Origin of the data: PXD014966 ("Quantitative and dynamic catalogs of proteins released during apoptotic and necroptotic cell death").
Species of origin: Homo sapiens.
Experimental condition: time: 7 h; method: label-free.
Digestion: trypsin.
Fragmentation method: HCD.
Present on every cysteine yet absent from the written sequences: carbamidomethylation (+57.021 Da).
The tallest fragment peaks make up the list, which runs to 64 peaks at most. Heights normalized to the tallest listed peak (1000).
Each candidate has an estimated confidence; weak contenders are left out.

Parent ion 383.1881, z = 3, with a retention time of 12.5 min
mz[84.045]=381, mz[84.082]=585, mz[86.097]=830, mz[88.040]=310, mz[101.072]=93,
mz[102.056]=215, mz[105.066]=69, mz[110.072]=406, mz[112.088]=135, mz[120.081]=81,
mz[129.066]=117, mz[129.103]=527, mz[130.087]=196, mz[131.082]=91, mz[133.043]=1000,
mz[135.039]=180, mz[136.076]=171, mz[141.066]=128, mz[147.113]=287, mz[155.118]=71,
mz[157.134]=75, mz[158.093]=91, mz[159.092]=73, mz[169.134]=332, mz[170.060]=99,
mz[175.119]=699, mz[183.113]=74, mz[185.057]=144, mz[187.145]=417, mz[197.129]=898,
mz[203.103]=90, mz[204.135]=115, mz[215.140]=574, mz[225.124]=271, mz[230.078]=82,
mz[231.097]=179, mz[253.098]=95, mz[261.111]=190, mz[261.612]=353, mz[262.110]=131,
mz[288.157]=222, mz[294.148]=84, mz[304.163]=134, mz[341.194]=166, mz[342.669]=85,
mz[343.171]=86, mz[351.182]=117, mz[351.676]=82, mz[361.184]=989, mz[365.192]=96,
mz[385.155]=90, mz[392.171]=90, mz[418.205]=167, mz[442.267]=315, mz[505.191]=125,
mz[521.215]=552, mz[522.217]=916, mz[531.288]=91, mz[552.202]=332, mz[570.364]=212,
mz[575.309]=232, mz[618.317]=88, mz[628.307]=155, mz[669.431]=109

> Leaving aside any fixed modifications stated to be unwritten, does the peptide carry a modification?
No, there is none to report.

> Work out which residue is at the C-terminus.
Lysine, i.e. K.

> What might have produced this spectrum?
DNTELPHHGK (almost certain)

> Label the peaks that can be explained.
{"E-H2O immonium": 84.045, "K-NH3 immonium": 84.082, "L/I immonium": 86.097, "a1": 88.040, "E immonium": 102.056, "H immonium": 110.072, "y1-H2O": 129.103, "y1-NH3": 130.087, "y1": 147.113, "y2": 204.135, "b2": 230.078, "y5²⁺": 288.157, "y3": 341.194, "y5": 575.309}